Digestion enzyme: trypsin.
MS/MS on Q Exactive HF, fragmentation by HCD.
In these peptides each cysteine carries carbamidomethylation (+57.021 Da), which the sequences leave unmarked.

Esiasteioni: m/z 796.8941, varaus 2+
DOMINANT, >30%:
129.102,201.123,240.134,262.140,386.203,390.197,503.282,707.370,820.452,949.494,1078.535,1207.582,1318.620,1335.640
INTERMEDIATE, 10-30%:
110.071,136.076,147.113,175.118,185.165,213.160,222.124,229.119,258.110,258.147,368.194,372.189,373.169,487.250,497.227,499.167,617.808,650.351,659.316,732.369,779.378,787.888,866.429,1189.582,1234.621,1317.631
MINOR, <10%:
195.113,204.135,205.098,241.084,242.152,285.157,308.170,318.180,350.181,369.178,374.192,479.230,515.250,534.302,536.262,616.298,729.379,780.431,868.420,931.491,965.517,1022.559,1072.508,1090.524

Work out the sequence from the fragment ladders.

The precursor sits at m/z 796.8941 with charge 2+, so the neutral mass is 1591.774 Da.

We read the y series from the C-terminus, starting from water plus a proton (19.018):
y1 147.113: +128.095 = K
y2 262.140: +115.027 = D
y3 390.197: +128.057 = Q
y4 503.282: +113.085 = L/I
y5 650.351: +147.069 = F
y6 707.370: +57.019 = G
y7 820.452: +113.082 = L/I
y8 949.494: +129.042 = E
y9 1078.535: +129.041 = E
y10 1207.582: +129.047 = E
y11 1335.640: +128.058 = Q
From the final y ion to the whole peptide (MH+): 257.14 = a gap that may be E + K, or R + T (this step gives no order)

Series: b; read from: N-terminus; start: a proton (1.007):
b2 258.147: +257.140 = a gap that may be E + K, or R + T (this step gives no order)
b3 386.203: +128.056 = Q
b4 515.250: +129.047 = E

The steps fix (257.140 Da)QEEELGFLQDK, where a mass stands for residues that they leave open. Each L may be isoleucine.

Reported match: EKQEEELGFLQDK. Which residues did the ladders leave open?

Gap 257.140 -> EK (257.138)
The peptide's calculated mass is 1591.773 Da.

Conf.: confident
Explained peaks:
ion	m/z
b2-H2O+	240.134
y6+	707.370
y1-H2O+	129.102
y10+	1207.582
y7+	820.452
y9+	1078.535
y2+	262.140
y11+	1335.640
y4+	503.282
y11-NH3+	1318.620
y8+	949.494
b3+	386.203
y3+	390.197
y1+	147.113
y3-H2O+	372.189
y3-NH3+	373.169
y5+	650.351
parent-H2O++	787.888
y11-H2O++	659.316
y12++	732.369
b3-H2O+	368.194
b4-H2O+	497.227
b2+	258.147
y10-H2O+	1189.582
int(QE)	258.110
y11-H2O+	1317.631
a4+	487.250
b3-NH3+	369.178
b4+	515.250
y8-H2O+	931.491
int(GF)	205.098
int(LGF)	318.180
b9-H2O+	1072.508